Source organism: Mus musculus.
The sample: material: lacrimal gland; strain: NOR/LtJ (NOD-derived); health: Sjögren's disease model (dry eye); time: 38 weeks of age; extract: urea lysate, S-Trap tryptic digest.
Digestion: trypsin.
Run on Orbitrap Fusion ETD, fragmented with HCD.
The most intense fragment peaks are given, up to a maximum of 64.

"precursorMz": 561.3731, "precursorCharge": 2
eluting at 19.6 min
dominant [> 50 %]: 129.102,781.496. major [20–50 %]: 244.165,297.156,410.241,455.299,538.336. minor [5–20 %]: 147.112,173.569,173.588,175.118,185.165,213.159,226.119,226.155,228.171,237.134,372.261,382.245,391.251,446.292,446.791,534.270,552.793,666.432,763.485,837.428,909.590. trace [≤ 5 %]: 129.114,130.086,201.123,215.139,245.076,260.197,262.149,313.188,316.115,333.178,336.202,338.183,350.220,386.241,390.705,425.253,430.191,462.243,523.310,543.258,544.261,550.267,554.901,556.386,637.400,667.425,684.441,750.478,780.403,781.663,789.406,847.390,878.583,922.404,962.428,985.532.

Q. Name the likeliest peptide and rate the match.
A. LVKPQAIKPK
Posterior probability: 99%

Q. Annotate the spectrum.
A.
129.102  y1-18
130.086  y1-17
147.112  y1
185.165  a2
213.159  b2
226.119  int. PQ
226.155  y2-18
228.171  int. VK
244.165  y2
297.156  int. PQA
313.188  int. QAI
372.261  y3
391.251  y7^2
410.241  int. PQAI
425.253  int. KPQA
446.791  y8-17^2
455.299  y8^2
538.336  int. PQAIK
556.386  y5
637.400  b6
667.425  y6-17
684.441  y6
750.478  b7
781.496  y7
878.583  b8
909.590  y8

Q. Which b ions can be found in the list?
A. b2, b6, b7 and b8.

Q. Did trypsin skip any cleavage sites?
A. Missed cleavages: none.